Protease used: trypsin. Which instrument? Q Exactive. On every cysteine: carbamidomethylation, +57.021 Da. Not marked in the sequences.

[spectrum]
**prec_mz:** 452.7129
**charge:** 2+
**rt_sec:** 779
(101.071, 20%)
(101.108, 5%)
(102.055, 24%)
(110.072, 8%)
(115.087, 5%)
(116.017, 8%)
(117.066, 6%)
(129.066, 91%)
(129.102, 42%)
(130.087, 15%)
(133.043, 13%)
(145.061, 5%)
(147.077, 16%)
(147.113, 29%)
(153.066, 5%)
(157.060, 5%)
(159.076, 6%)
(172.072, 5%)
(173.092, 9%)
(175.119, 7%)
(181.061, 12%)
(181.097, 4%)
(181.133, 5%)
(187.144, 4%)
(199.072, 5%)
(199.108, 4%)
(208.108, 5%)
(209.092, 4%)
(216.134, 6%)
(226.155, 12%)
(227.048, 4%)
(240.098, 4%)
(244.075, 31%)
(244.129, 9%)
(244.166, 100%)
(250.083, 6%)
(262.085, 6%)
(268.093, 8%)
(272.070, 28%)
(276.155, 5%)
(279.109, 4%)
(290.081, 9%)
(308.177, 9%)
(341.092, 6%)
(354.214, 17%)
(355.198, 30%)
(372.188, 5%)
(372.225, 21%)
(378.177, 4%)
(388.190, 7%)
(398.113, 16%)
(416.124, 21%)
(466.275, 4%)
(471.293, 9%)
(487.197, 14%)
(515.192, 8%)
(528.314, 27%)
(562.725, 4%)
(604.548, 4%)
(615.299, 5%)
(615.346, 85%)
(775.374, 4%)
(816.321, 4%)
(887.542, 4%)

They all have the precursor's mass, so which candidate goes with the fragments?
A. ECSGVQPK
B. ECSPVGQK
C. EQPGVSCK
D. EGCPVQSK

Final answer: A, ECSGVQPK. The matched b and y ions number 10 for A, 8 for B, 3 for C and 3 for D.

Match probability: 99%
Fragment annotation: imm(Q) = 101.07 | imm(K) = 101.11 | a1 = 102.06 | int. SG-CO = 117.07 | y1-H2O = 129.10 | y1-NH3 = 130.09 | imm(C(cam)) = 133.04 | int. SG = 145.06 | y1 = 147.11 | y2-H2O = 226.16 | int. SGV = 244.13 | y2 = 244.17 | a2 = 262.09 | b2-H2O = 272.07 | b2 = 290.08 | y6++ = 308.18 | y3-H2O = 354.21 | y3-NH3 = 355.20 | int. SGVQ = 372.19 | y3 = 372.23 | y7++ = 388.19 | b4-H2O = 416.12 | y4 = 471.29 | b5-H2O = 515.19 | y5 = 528.31 | y6 = 615.35 | y7 = 775.37